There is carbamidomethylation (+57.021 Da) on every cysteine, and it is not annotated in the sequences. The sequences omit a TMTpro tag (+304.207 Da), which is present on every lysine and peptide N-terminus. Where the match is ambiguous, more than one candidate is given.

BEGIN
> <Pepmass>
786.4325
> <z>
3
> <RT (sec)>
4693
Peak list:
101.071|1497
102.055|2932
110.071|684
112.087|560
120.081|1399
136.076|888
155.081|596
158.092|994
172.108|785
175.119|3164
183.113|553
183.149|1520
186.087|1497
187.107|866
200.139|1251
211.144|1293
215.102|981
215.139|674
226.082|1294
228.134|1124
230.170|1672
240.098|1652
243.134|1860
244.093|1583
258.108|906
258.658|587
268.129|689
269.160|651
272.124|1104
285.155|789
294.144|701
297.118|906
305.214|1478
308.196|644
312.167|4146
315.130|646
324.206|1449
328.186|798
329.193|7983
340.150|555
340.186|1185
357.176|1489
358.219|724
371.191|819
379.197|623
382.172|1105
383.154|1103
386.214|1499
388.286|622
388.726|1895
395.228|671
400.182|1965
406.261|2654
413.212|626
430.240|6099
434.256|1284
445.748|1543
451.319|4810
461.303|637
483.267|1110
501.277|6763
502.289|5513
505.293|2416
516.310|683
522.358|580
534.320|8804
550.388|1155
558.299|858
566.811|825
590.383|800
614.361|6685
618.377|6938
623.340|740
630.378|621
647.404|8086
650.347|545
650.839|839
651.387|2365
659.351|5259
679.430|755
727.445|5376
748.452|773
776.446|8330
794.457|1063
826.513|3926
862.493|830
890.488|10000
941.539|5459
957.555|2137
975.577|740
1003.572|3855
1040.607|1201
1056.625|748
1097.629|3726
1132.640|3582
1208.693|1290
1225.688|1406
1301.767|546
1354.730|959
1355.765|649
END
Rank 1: TQLENLEQGVDVLIATPGR
Confidence in the match: highly likely, 90%
Other contenders: nothing close
Mods: only the fixed ones | Formula: C96[13C]7H174N26[15N]2O34 | Precursor error: -7.0 ppm | Share of listed intensity explained: 65% | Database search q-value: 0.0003 | Measured neutral mass: 2356.276 Da | Residues the ladder does not order: P17-G18
Peak identities: y1+ 175.119 | y3+ 329.193 | y4+ 430.240 | y5+ 501.277 | y6+ 614.361 | y7+ 727.445 | y8+ 826.513 | y9+ 941.539 | y10+ 1040.607 | y11+ 1097.629 | y12+ 1225.688 | y13+ 1354.730 | b1+ 406.261 | b2+ 534.320 | b3+ 647.404 | b4+ 776.446 | b5+ 890.488 | b6+ 1003.572 | y1-NH3+ 158.092 | y3-NH3+ 312.167 | y4-NH3+ 413.212 | y5-H2O+ 483.267 | b2-H2O+ 516.310 | b3-NH3+ 630.378 | a4+ 748.452 | a5+ 862.493 | a6+ 975.577 | PG internal 155.081 | QG internal 186.087 | VD-CO internal 187.107 | NL-CO internal 200.139 | VD internal 215.102 | LE-CO internal 215.139 | EN-H2O internal 226.082 | NL internal 228.134 | EQ-H2O internal 240.098 | LE internal 243.134 | EN internal 244.093 | EQ internal 258.108 | GVD internal 272.124 | QGV internal 285.155 | EQG-H2O internal 297.118 | EQG internal 315.130 | DVL internal 328.186 | LEN internal 357.176 | QLE internal 371.191 | QGVD internal 400.182 | Imm-Q 101.071 | Imm-E 102.055 | Imm-R-NH3 112.087 | whole tag 305.214

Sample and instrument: Sample: Arabidopsis thaliana. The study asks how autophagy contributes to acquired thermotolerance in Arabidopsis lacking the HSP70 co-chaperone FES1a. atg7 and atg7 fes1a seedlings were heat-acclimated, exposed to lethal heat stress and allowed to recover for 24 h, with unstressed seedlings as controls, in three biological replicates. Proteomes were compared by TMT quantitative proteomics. The sample: material: seedlings; medium: MS solid medium. Digestion enzyme: trypsin. Which instrument and fragmentation? Q Exactive HF and HCD.